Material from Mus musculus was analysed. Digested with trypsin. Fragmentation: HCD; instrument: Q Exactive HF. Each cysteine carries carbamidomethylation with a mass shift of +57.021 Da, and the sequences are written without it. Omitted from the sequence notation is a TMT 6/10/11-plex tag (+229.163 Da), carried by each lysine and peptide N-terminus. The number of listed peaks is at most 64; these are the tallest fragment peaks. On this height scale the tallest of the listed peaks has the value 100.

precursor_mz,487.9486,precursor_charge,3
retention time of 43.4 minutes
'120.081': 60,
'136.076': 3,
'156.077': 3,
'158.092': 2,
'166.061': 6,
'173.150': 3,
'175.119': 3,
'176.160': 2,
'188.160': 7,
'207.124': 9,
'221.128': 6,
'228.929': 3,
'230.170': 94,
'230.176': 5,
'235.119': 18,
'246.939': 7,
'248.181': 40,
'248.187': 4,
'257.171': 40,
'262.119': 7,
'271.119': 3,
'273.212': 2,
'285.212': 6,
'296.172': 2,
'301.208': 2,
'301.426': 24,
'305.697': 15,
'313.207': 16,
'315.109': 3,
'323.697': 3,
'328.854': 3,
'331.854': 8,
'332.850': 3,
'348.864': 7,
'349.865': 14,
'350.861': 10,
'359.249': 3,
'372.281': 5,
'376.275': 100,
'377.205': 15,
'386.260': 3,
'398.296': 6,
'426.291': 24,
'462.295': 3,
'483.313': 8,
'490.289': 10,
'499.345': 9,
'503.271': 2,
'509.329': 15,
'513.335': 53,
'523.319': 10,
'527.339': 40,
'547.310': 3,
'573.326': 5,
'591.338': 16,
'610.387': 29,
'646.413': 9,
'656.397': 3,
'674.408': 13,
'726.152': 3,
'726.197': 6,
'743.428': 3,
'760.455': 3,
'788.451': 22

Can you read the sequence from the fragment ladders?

The precursor sits at m/z 487.9486 with charge 3+, so the neutral mass is 1460.824 Da.

y series, reading in from the C-terminus, initial value water plus a proton (19.018):
y1 376.275: +357.257 = K(+229.16)
y2 513.335: +137.060 = H
y3 610.387: +97.052 = P
From: last y ion; to: whole peptide (MH+); difference: 851.44 = a gap that this step does not resolve

b series (read from the N-terminus; start 1.007, a proton):
b1 377.205: +376.198 = M(+15.99) with the terminal +229.16
b2 490.289: +113.084 = L/I
b3 591.338: +101.049 = T

Across the two ladders, b 591.338 to the complement of y 610.387: 261.11 = a gap that fits F + N (order open)

Reading, N- to C-terminus: M(+15.99)LT<261.11>PHK (unresolved stretches are given as masses). Each L may be isoleucine.

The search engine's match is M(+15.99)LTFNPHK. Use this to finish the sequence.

The gap of 261.11 is FN, calculated 261.111.
Calculated mass 1460.822 Da; observed 1460.824 Da.

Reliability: 0.99
Peak assignments:
immonium F: 120.081
internal-PH-CO: 207.124
tag ion: 230.170
internal-PH: 235.119
y2(2+): 257.171
internal-FN: 262.119
y3(2+): 305.697
y1-NH3: 359.249
y1: 376.275
b1: 377.205
b2-CH4SO: 426.291
a2: 462.295
b2: 490.289
y2: 513.335
b3-CH4SO: 527.339
b3-H2O: 573.326
b3: 591.338
y3: 610.387
b4-CH4SO: 674.408
b5-CH4SO: 788.451